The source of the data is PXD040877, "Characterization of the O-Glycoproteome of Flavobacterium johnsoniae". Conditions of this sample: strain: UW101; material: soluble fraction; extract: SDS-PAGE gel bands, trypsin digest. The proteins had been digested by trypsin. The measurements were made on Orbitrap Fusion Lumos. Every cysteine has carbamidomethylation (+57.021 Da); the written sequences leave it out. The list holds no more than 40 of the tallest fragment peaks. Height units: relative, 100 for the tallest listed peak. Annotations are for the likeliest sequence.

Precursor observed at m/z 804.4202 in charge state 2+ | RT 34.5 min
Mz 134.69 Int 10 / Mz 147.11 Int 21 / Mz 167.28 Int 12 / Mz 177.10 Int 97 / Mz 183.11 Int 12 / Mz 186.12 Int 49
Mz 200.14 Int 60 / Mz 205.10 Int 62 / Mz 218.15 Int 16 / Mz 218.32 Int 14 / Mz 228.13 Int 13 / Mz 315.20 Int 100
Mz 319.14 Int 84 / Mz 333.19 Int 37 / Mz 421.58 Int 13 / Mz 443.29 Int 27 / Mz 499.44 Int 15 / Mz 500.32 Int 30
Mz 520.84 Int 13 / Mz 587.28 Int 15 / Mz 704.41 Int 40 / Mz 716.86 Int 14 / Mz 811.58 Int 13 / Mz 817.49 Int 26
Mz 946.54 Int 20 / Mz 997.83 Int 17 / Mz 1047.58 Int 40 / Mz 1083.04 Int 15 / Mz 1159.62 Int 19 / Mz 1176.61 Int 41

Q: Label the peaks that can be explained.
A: 147.11 y1; 177.10 a2; 186.12 int. GK; 200.14 y2-H2O; 205.10 b2; 218.15 y2; 228.13 int. NI; 315.20 y3; 319.14 b3; 333.19 int. FGK; 443.29 y4; 500.32 y5; 704.41 y7; 817.49 y8; 946.54 y9; 1047.58 y10; 1176.61 y11

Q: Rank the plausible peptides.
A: GFNIETELGFGKPAK 0.99

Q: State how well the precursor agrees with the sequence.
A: Calculation gives m/z 804.4250, hence an error of -6.0 ppm.

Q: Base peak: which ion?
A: The ion observed at m/z 315.20 is y3. It represents the last 3 residues (PAK), charge 1+.

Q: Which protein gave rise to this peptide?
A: Divalent metal cation transporter MntH (mntH, A5FLF3), residues 560 to 574.

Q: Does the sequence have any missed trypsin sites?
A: None present.